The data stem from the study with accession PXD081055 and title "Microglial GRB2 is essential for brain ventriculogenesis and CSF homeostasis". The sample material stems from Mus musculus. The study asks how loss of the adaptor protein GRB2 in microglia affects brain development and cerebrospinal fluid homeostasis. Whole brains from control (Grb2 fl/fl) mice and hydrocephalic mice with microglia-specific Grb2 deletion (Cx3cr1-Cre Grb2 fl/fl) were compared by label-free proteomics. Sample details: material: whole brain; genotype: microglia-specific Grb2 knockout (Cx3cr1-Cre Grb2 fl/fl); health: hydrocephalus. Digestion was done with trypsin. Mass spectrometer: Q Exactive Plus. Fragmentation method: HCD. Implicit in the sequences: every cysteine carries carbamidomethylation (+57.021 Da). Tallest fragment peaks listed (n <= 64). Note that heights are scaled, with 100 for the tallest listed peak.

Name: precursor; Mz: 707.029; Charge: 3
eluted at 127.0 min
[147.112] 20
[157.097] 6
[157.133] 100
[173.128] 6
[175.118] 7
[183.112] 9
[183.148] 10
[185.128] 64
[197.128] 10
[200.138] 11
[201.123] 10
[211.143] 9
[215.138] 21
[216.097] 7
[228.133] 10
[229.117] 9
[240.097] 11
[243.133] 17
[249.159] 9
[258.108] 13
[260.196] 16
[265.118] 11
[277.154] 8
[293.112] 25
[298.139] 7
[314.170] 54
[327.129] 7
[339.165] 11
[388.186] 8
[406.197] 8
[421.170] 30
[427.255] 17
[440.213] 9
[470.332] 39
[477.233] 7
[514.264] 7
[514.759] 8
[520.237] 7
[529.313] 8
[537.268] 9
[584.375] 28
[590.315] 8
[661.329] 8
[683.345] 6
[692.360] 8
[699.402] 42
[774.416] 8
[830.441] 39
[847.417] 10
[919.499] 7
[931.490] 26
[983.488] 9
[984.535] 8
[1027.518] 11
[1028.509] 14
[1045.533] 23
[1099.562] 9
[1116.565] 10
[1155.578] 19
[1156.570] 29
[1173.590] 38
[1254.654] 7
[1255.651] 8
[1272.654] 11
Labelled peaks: 147.11 -> y1 +K; 260.20 -> y2 +L; 470.33 -> y4 +PL; 584.38 -> y5 +N; 699.40 -> y6 +D; 830.44 -> y7 +M; 931.49 -> y8 +T; 1045.53 -> y9 +N; 1116.57 -> y10 +A; 1173.59 -> y11 +G; 1272.65 -> y12 +V; 683.35 -> y18+++; 185.13 -> b2 +AI; 314.17 -> b3 +E; 427.26 -> b4 +I; 590.32 -> b5 +Y; 847.42 -> b7 +EQ; 1027.52 -> y9-H2O; 1028.51 -> y9-NH3; 514.26 -> y9-H2O++; 514.76 -> y9-NH3++; 1155.58 -> y11-H2O; 1156.57 -> y11-NH3; 1254.65 -> y12-H2O; 157.13 -> a2; 157.10 -> VG internal; 183.15 -> PL-CO internal; 200.14 -> QV-CO internal; 211.14 -> PL internal; 215.14 -> IE-CO internal; 216.10 -> NT internal; 228.13 -> QV internal; 240.10 -> EQ-H2O internal; 243.13 -> IE internal; 249.16 -> IY-CO internal; 258.11 -> EQ internal; 265.12 -> YE-CO internal; 277.15 -> IY internal; 293.11 -> YE internal; 327.13 -> DNP internal; 388.19 -> EIY-H2O internal; 406.20 -> EIY internal; 421.17 -> YEQ internal; 440.21 -> DNPL internal; 520.24 -> YEQV internal; 1255.65 -> y12-H2O iso1
Putative peptide: AIEIYEQVGANTMDNPLLK (99%)
Modified residues: none
Explained intensity: 86%
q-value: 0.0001
From protein: Beta-soluble NSF attachment protein (Napb, P28663)
Location: 181-199
Protein's organism: Mus musculus